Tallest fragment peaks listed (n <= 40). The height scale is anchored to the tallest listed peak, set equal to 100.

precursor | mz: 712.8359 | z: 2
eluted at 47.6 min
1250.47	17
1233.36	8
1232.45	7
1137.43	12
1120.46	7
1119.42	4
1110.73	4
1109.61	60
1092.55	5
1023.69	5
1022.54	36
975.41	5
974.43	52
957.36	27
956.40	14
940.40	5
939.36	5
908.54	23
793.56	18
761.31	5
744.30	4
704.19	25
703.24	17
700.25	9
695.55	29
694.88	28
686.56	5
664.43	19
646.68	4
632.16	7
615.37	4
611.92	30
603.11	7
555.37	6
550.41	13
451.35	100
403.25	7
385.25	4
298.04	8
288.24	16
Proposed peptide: DSLSNDENVYLR
Confidence: firm, 99%
Elemental formula: C59H93N17O24 | Explained intensity: 82% | Bonds covered: 10 of 11 | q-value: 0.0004 | Source protein: Integration host factor subunit beta (hup1, A0A0P0F3K5) | Position in protein: 34-45 | Species: Bacteroides thetaiotaomicron | Measured neutral mass: 1423.657 Da | Residues the ladder does not order: D1-S2
Peak labels:
  451.35 y3+
  1109.61 y9+
  974.43 b9+
  1022.54 y8+
  611.92 y10++
  957.36 b9-NH3+
  704.19 p-H2O++
  908.54 y7+
  664.43 y5+
  793.56 y6+
  1250.47 b11+
  288.24 y2+ or a3+
  956.40 b9-H2O+
  550.41 y4+
  1137.43 b10+
  298.04 b3-H2O+
  1232.45 b11-H2O+
  632.16 b6+
  403.25 b4+
  1120.46 b10-NH3+
  555.37 y9++
  1023.69 y8+ 13C
  761.31 b7+
  1092.55 y9-NH3+
  975.41 b9+ 13C
  385.25 b4-H2O+
  615.37 b6-NH3+
  744.30 b7-NH3+
  1110.73 y9+ 13C
  1119.42 b10-H2O+

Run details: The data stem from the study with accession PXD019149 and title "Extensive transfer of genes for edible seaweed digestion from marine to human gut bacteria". The specimen is from Bacteroides thetaiotaomicron. The sample: strain: 3731. Digestion enzyme: trypsin. The measurements used LTQ Orbitrap Classic as the mass spectrometer and CID for fragmentation. Fragment m/z values are accurate only to about 0.5.